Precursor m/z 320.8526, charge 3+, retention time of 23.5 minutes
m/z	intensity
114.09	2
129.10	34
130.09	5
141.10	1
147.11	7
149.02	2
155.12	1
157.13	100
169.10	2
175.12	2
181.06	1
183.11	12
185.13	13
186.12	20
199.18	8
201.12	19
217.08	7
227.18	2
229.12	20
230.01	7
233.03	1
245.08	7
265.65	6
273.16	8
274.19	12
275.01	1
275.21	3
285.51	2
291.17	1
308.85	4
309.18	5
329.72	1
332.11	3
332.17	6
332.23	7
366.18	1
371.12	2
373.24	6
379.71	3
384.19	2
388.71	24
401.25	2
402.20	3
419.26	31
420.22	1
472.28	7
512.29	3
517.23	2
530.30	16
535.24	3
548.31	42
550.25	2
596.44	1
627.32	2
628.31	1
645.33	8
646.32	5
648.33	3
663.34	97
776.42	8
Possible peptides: {"AILDESGKK": "secure, 99%"}
Elemental formula: C41H73N11O15
Precursor error: +7.5 ppm
Bonds covered: 6 of 8
Protein match: Protein disulfide-isomerase A4 (PDIA4, P13667)
Protein positions: 477-485
Taxon: Homo sapiens
Measured neutral mass: 959.536 Da
Stretches of unproven order: A1-I2, G7-K8
Fragment matches: y1-H2O+ (129.10), y1-NH3+ (130.09), y1+ (147.11), a2+ (157.13), b2+ (185.13), int. GK (186.12), int. IL-CO (199.18), int. LD-CO (201.12), int. ES (217.08), int. IL (227.18), int. LD (229.12), int. DE (245.08), y5-H2O++ (265.65), int. SGK (273.16), int. DES (332.11), y6++ (332.17), y3+ (332.23), y7-H2O++ (379.71), y7++ (388.71), y4-H2O+ (401.25), int. ESGK (402.20), y4+ (419.26), y5-H2O+ (530.30), y5+ (548.31), y6-H2O+ (645.33), y6+ (663.34), y7+ (776.42)

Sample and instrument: Source organism: Homo sapiens. Which fragmentation method? HCD.